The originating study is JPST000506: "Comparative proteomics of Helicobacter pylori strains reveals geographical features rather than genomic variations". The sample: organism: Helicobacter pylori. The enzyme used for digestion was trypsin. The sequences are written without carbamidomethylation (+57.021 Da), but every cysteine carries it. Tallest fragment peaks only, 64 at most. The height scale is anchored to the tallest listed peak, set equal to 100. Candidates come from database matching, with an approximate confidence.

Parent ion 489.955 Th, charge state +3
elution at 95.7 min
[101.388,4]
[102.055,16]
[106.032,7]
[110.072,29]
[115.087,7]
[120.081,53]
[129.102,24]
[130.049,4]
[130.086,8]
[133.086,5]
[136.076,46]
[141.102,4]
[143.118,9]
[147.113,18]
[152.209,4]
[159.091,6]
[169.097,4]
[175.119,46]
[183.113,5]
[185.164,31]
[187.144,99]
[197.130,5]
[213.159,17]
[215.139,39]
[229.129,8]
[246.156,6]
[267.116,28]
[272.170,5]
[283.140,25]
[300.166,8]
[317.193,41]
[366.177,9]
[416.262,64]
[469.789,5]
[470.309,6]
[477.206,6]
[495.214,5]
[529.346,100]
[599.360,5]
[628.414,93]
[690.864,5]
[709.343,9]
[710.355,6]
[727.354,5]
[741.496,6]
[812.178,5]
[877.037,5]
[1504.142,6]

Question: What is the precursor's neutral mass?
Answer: 1466.843 Da, obtained as 3 × (m/z − 1.00728).

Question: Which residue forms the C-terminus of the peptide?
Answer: The residue is arginine (R).

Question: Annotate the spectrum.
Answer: 102.055 (Imm-E); 141.102 (int PA-CO); 169.097 (int PA); 175.119 (y1); 185.164 (int LV-CO); 187.144 (a2); 197.130 (b2-H2O); 213.159 (int LV); 215.139 (b2); 229.129 (y2-NH3); 246.156 (y2); 283.140 (int PAN); 300.166 (y3-NH3); 317.193 (y3); 416.262 (y4); 469.789 (y9-H2O^2+); 529.346 (y5); 628.414 (y6); 741.496 (y7)

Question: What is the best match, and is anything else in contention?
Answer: TIEPANTLVLVAAR (0.99)

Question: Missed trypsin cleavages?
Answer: It has none.

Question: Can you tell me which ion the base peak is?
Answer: That peak, m/z 529.346, is y5: the last 5 residues (LVAAR), charge 1+.

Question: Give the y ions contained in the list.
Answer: y1, y2, y3, y4, y5, y6 and y7.